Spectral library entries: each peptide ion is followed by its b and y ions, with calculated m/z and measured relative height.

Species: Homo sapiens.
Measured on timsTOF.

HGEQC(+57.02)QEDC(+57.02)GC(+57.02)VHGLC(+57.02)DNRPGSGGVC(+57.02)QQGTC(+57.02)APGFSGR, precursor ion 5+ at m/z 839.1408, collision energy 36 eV
620.315[999] <y_6>, 523.262[347] <y_5>, 492.677[320] <b_8++>, 346.180[311] <y_7++>, 435.164[281] <b_7++>, 799.282[252] <b_13++>,
310.661[240] <y_6++>, 851.383[237] <y_8>, 319.172[213] <y_3>, 426.195[207] <y_8++>, 476.719[176] <y_9++>, 505.230[152] <y_10++>,
601.203[150] <b_10++>, 952.431[147] <y_9>, 1021.864[145] <b_17++>, 466.241[137] <y_4>, 1137.511[111] <y_11>, 691.352[108] <y_7>,
869.321[108] <b_7>, 1009.452[90] <y_10>, 612.219[87] <b_5>, 740.278[82] <b_6>, 984.348[81] <b_8>, 713.304[77] <y_13++>,
1201.400[71] <b_10>, 452.189[44] <b_4>

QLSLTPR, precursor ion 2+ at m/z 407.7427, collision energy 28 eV
573.336[999] <y_5>, 486.303[367] <y_4>, 272.172[309] <y_2>, 686.420[306] <y_6>, 373.219[285] <y_3>, 242.150[218] <b_2>,
543.314[76] <b_5>

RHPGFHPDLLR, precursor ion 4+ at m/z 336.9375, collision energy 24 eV
401.287[999] <y_3>, 613.367[401] <y_5>, 516.314[393] <y_4>, 449.251[360] <y_7++>, 595.310[344] <b_5>, 294.167[340] <b_2>,
750.426[213] <y_6>, 288.203[184] <y_2>, 448.242[127] <b_4>

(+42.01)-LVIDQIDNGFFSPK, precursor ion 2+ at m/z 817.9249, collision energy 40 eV
331.198[999] <y_3>, 255.170[680] <b_2>, 244.166[563] <y_2>, 483.281[531] <b_4>, 368.254[510] <b_3>, 682.356[484] <y_6>,
478.266[441] <y_4>, 611.340[430] <b_5>, 796.399[383] <y_7>, 911.426[377] <y_8>, 724.424[367] <b_6>, 1010.515[330] <b_9>,
1152.568[292] <y_10>, 1267.595[266] <y_11>, 953.494[260] <b_8>, 625.334[255] <y_5>, 1024.510[255] <y_9>, 1380.679[223] <y_12>,
839.451[207] <b_7>

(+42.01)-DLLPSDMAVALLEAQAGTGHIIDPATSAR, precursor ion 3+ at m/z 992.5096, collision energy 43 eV
961.010[999] <y_19++>, 271.129[797] <b_2>, 1081.582[663] <y_22++>, 1248.132[634] <y_25++>, 384.213[596] <b_3>, 1296.658[577] <y_26++>

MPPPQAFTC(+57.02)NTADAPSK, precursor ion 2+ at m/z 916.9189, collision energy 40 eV
331.198[999] <y_3>, 402.235[782] <y_4>, 769.370[479] <b_7>, 803.389[358] <y_8>, 588.299[348] <y_6>, 1507.685[303] <y_14>,
622.302[257] <b_6>, 1064.468[247] <y_10>, 1282.573[192] <y_12>

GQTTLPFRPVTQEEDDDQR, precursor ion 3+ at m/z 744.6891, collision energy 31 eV
866.400[999] <y_14++>, 663.862[480] <b_12++>, 1023.990[430] <y_17++>, 906.344[312] <y_7>, 901.489[297] <b_8>, 744.340[278] <y_12++>,
973.466[272] <y_16++>, 501.267[266] <b_5>, 648.258[266] <y_5>, 745.388[254] <b_7>, 965.445[226] <b_17++>, 533.231[207] <y_4>,
777.301[201] <y_6>, 666.289[179] <y_11++>, 303.178[173] <y_2>, 418.204[170] <y_3>, 1135.450[167] <y_9>, 287.135[130] <b_3>,
817.874[121] <y_13++>, 922.942[99] <y_15++>

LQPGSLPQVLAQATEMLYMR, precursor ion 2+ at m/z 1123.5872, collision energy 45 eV
596.340[999] <b_6>, 1142.533[910] <y_9>, 821.452[855] <b_8>, 920.520[555] <b_9>, 1213.570[555] <y_10>, 1553.781[555] <y_13>,
943.438[377] <y_7>

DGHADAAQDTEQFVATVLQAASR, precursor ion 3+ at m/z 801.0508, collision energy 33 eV
693.781[999] <b_13++>, 423.246[733] <y_8++>, 532.284[671] <y_5>, 508.298[656] <y_10++>, 916.521[651] <y_9>, 845.484[645] <y_8>,
778.834[630] <b_15++>, 556.218[615] <b_11++>, 645.368[615] <y_6>, 1070.501[548] <b_21++>, 620.247[538] <b_12++>, 743.316[533] <b_14++>,
982.386[481] <b_10>, 829.358[461] <b_16++>, 381.152[451] <b_4>, 333.188[430] <y_3>, 581.833[430] <y_11++>, 1034.982[430] <b_20++>,
404.225[369] <y_4>, 744.436[338] <y_7>, 881.338[282] <b_9>, 1239.487[271] <b_12>, 567.216[261] <b_6>, 1485.624[261] <b_14>,
1386.556[220] <b_13>, 766.311[205] <b_8>, 1556.661[205] <b_15>, 999.464[190] <b_19++>, 638.253[179] <b_7>, 1162.658[179] <y_11>,
1015.589[169] <y_10>